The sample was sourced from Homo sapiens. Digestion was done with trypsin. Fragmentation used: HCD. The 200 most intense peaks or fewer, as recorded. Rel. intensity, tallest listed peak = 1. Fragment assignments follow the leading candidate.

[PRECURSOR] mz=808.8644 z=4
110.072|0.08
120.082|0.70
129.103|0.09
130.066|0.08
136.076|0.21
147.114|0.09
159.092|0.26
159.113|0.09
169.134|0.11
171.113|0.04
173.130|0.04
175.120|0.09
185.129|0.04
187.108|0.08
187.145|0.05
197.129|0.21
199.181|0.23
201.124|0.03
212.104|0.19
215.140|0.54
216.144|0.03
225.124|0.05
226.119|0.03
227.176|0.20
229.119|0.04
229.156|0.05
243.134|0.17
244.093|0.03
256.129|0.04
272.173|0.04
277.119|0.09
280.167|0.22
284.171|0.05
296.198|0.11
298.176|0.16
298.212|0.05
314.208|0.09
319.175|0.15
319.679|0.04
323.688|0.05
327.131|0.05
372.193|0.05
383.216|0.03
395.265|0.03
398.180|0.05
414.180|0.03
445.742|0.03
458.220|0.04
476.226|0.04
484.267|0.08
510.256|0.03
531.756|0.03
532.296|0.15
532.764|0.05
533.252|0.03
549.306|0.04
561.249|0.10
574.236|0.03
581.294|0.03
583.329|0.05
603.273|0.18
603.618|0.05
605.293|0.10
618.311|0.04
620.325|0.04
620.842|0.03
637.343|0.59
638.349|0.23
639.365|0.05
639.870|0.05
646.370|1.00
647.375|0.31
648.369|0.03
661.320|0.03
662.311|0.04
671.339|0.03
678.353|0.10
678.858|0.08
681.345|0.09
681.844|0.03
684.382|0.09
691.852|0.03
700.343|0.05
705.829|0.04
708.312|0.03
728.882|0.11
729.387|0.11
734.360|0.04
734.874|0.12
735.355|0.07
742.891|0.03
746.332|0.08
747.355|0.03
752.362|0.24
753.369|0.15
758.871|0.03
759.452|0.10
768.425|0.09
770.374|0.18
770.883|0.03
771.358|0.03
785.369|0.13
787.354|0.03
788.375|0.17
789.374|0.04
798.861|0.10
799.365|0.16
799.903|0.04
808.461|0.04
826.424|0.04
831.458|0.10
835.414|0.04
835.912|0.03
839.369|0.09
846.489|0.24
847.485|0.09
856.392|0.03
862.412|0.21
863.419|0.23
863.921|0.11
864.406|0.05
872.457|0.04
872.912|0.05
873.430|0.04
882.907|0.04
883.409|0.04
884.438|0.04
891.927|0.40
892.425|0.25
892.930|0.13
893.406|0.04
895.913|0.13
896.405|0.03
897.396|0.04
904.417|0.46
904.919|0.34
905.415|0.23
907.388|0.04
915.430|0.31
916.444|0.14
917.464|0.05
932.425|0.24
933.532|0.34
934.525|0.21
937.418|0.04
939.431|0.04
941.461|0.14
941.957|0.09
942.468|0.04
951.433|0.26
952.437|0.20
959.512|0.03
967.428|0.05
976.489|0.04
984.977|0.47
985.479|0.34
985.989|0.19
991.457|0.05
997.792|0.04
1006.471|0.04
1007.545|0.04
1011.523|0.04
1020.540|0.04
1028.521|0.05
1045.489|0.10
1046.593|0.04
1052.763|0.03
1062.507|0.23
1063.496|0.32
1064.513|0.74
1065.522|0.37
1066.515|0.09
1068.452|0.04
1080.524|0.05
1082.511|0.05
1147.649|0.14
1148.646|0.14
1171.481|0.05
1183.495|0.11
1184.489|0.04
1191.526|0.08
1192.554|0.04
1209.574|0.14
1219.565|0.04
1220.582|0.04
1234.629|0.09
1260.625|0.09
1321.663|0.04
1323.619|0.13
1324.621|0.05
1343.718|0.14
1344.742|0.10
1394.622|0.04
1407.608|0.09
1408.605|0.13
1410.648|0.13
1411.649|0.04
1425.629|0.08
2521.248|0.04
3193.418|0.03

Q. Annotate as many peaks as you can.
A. 147.114 -> y1 +K, 284.171 -> y2 +H, 637.343 -> y5 +PQQ, 319.175 -> y5²⁺, 752.362 -> y6 +D, 915.430 -> y7 +Y, 458.220 -> y7²⁺, 1062.507 -> y8 +F, 531.756 -> y8²⁺, 1209.574 -> y9 +F, 605.293 -> y9²⁺, 1323.619 -> y10 +N, 662.311 -> y10²⁺, 1410.648 -> y11 +S, 705.829 -> y11²⁺, 798.861 -> y12²⁺ +W, 904.417 -> y14²⁺ +PN, 603.273 -> y14³⁺, 856.392 -> y20³⁺, 243.134 -> b2 +EL, 1425.629 -> b11, 129.103 -> y1-H2O, 620.325 -> y5-NH3, 734.360 -> y6-H2O, 735.355 -> y6-NH3, 1045.489 -> y8-NH3, 1192.554 -> y9-NH3, 895.913 -> y14-NH3²⁺, 225.124 -> b2-H2O, 372.193 -> b3-H2O, 785.369 -> b6-H2O, 932.425 -> b7-H2O, 1191.526 -> b9-H2O, 1407.608 -> b11-H2O, 1408.605 -> b11-NH3, 215.140 -> a2, 327.131 -> int DPN, 414.180 -> int EFH, 561.249 -> int FEFH, 746.332 -> int PNWSNF, 110.072 -> imm H, 120.082 -> imm F, 136.076 -> imm Y, 159.092 -> imm W, 216.144 -> a2 13C, 319.679 -> y5²⁺ 13C, 638.349 -> y5 13C, 753.369 -> y6 13C, 799.365 -> y12²⁺ 13C, 904.919 -> y14²⁺ 13C, 905.415 -> y14²⁺ 13C2, 1324.621 -> y10 13C, 1411.649 -> y11 13C

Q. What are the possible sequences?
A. ELFEFHFMQTDPNWSNFFYDPQQHK (secure)

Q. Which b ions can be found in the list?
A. b2 and b11.

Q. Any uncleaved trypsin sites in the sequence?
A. It has none.

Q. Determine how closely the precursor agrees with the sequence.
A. Theory gives m/z 808.8619; the error is then +3.1 ppm.